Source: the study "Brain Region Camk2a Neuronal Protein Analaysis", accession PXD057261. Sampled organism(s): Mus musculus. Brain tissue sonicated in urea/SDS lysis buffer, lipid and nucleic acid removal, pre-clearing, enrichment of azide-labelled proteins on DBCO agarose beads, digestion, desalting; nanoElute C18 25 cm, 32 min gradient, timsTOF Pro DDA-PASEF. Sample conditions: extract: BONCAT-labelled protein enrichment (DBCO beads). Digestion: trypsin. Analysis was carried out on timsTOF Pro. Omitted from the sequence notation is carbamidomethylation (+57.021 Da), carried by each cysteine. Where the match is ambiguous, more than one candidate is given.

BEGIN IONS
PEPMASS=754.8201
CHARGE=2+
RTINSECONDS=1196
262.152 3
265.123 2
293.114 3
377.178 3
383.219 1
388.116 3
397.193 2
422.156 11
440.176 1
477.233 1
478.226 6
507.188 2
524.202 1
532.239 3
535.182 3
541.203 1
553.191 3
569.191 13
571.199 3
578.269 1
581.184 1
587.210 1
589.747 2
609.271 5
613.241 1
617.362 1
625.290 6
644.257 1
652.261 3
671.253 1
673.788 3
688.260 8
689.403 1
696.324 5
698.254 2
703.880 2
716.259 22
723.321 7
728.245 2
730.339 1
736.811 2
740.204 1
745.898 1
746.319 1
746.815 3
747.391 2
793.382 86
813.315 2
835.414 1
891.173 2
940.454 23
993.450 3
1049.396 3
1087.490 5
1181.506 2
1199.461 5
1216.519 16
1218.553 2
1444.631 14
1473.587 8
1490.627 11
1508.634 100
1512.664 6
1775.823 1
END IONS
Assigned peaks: 262.152 is y2; 265.123 is a2; 293.114 is b2; 377.178 is y3; 397.193 is y7++; 422.156 is b3; 478.226 is y4; 532.239 is PAFTD internal; 569.191 is b4; 625.290 is y5; 652.261 is b5-CH4SO; 688.260 is a5; 696.324 is y6; 698.254 is b5-H2O; 716.259 is b5; 746.319 is precursor-NH3++; 793.382 is y7; 813.315 is b6; 940.454 is y8; 1087.490 is y9; 1216.519 is y10; 1508.634 is precursor
Peptide: YEEM(+15.99)FPAFTDSR 0.99
Modified residues: oxidation on M4; Formula: C67H93N15O23S; Theoretical neutral mass: 1507.6289 Da; Share of listed intensity explained: 73%; Cleavages seen: 9 of 11; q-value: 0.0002; From protein: Beta-soluble NSF attachment protein (Napb, P28663); Location: 228-239; Species: Mus musculus; Precursor neutral mass: 1507.626 Da; Order taken from the database: Y1-E2, S11-R12